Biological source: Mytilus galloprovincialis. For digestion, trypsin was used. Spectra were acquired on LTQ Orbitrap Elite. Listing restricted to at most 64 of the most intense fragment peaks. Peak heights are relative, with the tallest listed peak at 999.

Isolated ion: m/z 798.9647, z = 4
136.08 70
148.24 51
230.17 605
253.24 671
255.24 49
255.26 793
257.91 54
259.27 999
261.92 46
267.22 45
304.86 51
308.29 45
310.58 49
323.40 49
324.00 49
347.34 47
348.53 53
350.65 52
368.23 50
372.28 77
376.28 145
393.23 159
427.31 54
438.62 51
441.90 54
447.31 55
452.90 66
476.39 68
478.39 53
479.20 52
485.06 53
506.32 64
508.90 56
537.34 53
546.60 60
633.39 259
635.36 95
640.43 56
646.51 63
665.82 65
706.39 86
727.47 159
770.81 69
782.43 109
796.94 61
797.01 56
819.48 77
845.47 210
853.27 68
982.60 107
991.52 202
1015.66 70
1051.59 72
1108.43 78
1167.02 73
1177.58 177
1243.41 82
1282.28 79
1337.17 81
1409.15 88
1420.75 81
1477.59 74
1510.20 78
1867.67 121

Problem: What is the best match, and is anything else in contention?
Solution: [TMT6plex]-YLEALGDADK[TMT6plex]TIEIK[TMT6plex]PDWAK[TMT6plex] (prob. 99%)

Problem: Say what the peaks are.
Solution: y_1+ (376.28), y_2+ (447.31), y_3+ (633.39), y_5+ (845.47), b_1+ (393.23), b_2+ (506.32), b_3+ (635.36), b_4+ (706.39), b_5+ (819.48), b_7+ (991.52), b_9+ (1177.58), imm. Y (136.08), whole tag (230.17)

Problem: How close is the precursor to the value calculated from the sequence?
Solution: The calculated m/z is 798.9636, so the error is +1.4 ppm.

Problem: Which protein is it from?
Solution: Stress-induced-phosphoprotein 1 (MGAL_10B006565, A0A8B6HJH3), residues 59 to 78.